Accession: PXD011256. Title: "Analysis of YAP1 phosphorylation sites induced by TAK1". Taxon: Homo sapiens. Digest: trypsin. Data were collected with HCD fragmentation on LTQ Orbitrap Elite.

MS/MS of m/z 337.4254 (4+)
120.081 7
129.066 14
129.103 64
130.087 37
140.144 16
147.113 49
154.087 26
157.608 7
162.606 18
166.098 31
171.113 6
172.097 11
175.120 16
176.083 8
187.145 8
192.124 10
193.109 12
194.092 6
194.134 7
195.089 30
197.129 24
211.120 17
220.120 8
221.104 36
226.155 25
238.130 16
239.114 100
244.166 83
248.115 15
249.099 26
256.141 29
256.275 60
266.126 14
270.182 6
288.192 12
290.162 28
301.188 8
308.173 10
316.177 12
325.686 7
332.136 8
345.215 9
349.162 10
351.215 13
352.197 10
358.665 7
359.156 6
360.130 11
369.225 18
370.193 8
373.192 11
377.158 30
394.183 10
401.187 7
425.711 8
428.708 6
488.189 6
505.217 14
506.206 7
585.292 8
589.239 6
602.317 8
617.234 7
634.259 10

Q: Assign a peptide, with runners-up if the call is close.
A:
* HTLQQHQETPK (prob. 99%)

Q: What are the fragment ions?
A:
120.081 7 ?
129.066 14 ?
129.103 64 y1-H2O
130.087 37 y1-NH3
140.144 16 ?
147.113 49 y1
154.087 26 ?
157.608 7 ?
162.606 18 ?
166.098 31 ?
171.113 6 ?
172.097 11 ?
175.120 16 ?
176.083 8 ?
187.145 8 ?
192.124 10 ?
193.109 12 ?
194.092 6 ?
194.134 7 ?
195.089 30 ?
197.129 24 ?
211.120 17 a2
220.120 8 ?
221.104 36 b2-H2O
226.155 25 y2-H2O
238.130 16 ?
239.114 100 b2
244.166 83 y2
248.115 15 ?
249.099 26 ?
256.141 29 ?
256.275 60 ?
266.126 14 ?
270.182 6 ?
288.192 12 ?
290.162 28 ?
301.188 8 ?
308.173 10 ?
316.177 12 ?
325.686 7 ?
332.136 8 ?
345.215 9 y3
349.162 10 ?
351.215 13 ?
352.197 10 b3
358.665 7 ?
359.156 6 internal QET
360.130 11 ?
369.225 18 ?
370.193 8 y6++
373.192 11 b6++
377.158 30 ?
394.183 10 internal QQH
401.187 7 ?
425.711 8 y7-NH3++
428.708 6 b7-NH3++
488.189 6 ?
505.217 14 ?
506.206 7 ?
585.292 8 y5-NH3
589.239 6 ?
602.317 8 y5
617.234 7 ?
634.259 10 ?